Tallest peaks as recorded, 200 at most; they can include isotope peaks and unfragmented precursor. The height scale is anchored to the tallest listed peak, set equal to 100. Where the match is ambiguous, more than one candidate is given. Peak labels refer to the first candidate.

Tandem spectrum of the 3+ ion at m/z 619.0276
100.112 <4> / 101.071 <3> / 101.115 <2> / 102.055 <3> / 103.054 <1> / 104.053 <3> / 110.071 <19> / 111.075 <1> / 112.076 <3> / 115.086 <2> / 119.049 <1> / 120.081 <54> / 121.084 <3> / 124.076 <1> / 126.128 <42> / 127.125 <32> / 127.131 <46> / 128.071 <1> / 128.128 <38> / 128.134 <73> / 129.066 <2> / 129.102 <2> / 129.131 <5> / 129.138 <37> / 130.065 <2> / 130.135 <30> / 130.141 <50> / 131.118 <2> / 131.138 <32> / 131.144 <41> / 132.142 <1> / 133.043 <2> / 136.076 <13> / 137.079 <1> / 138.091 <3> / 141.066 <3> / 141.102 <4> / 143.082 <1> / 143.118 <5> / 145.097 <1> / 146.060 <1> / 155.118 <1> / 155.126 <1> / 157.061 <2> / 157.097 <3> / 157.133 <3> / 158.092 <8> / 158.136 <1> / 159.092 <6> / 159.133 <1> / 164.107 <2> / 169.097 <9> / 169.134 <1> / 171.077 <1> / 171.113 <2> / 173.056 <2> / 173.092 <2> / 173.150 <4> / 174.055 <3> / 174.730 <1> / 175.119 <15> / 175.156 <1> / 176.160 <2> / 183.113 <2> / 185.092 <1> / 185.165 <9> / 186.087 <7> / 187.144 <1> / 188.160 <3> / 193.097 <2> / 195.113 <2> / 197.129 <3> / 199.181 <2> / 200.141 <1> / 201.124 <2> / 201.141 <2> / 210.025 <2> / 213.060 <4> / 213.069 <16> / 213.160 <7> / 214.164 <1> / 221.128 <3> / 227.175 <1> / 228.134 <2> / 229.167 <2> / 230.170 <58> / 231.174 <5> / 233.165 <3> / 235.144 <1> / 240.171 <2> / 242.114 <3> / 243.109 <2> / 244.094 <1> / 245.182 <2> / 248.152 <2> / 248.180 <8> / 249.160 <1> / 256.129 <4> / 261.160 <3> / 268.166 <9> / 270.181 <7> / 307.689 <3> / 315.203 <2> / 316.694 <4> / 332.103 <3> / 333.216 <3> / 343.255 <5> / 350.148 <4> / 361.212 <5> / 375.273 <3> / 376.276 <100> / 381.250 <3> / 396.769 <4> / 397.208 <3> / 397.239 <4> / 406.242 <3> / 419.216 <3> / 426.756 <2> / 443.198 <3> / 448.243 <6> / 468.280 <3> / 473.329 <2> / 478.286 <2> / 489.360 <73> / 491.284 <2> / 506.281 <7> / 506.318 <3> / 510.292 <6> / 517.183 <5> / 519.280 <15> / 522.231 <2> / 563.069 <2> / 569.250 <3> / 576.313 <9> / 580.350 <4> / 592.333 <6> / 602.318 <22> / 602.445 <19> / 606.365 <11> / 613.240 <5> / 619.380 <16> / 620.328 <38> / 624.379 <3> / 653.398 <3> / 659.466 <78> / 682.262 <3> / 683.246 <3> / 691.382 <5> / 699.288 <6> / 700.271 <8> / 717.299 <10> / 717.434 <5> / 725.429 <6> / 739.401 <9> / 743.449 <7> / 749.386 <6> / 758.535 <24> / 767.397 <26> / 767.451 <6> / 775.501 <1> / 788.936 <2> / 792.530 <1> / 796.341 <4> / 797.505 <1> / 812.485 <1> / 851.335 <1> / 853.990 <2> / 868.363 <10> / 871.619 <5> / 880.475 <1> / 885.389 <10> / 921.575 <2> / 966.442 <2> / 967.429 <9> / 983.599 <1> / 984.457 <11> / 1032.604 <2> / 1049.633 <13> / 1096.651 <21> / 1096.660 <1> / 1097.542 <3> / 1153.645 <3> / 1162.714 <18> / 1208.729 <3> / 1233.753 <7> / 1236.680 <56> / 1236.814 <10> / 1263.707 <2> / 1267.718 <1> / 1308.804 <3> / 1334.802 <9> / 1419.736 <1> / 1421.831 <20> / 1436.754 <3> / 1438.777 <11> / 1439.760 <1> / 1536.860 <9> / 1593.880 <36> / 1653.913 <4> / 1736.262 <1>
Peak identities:
* 126.13 = reporter ion
* 127.13 = reporter ion
* 127.13 = reporter ion
* 128.13 = reporter ion
* 128.13 = reporter ion
* 129.13 = reporter ion
* 129.14 = reporter ion
* 130.14 = reporter ion
* 130.14 = reporter ion
* 131.14 = reporter ion
* 131.14 = reporter ion
* 132.14 = reporter ion isotope
* 133.04 = Imm-C(cam)
* 158.09 = a2
* 186.09 = b2
* 230.17 = tag ion
* 231.17 = tag ion isotope
* 243.11 = b3
* 245.18 = y2^2+
* 256.13 = internal-SPA
* 268.17 = internal-PAV
* 270.18 = internal-IVG
* 332.10 = internal-GNC(cam)
* 376.28 = y1
* 381.25 = internal-PAVI
* 489.36 = y2
* 517.18 = b5
* 602.45 = y3
* 613.24 = b6-NH3
* 659.47 = y4
* 699.29 = b7-H2O
* 700.27 = b7-NH3
* 717.30 = b7
* 758.54 = y5
* 796.34 = b8-H2O
* 868.36 = b9-NH3
* 871.62 = y6
* 885.39 = b9
* 966.44 = b10-H2O
* 967.43 = b10-NH3
* 984.46 = b10
* 1097.54 = b11
Ranked matches: {"NAGNC(cam)LSPAVIVGLLK(tmt)": 0.99}
PTMs: carbamidomethylation on C5 and a TMT 6/10/11-plex tag on K16 | Elemental formula: C79[13C]4H144N21[15N]O23S | Monoisotopic mass: 1854.0600 Da | Matched intensity: 52% | Source protein: D-3-phosphoglycerate dehydrogenase (PHGDH, O43175) | Residues: 365-380 | Species: Homo sapiens | Observed mass: 1854.061 Da

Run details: Species sampled: Homo sapiens. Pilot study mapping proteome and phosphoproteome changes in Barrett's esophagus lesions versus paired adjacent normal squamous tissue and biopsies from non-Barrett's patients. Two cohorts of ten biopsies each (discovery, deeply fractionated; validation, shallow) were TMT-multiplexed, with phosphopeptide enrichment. Recorded for this sample: material: esophageal biopsy; multiplexed: Barrett's esophagus, paired adjacent normal and non-Barrett's control biopsies. Enzyme used for proteolysis: trypsin. Run on Q Exactive HF-X. Note that fragments of known charge are reported as if singly charged.